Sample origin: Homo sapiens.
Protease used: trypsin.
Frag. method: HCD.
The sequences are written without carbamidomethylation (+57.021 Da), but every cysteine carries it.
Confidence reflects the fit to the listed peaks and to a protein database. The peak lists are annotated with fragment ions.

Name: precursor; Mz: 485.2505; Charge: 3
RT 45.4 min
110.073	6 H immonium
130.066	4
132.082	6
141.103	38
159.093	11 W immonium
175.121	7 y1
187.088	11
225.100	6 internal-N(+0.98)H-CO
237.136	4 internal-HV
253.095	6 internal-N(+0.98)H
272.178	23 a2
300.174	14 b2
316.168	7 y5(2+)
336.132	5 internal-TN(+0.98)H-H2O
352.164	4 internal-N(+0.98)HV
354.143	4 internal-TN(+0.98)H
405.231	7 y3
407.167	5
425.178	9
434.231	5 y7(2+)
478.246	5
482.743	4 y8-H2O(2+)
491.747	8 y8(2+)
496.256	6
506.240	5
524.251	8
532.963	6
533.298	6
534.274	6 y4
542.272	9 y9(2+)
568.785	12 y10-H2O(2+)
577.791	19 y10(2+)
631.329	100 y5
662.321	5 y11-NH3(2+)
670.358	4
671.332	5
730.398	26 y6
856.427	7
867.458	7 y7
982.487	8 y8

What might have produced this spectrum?
LWATN(+0.98)HVPEMVR, 99%

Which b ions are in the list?
b2.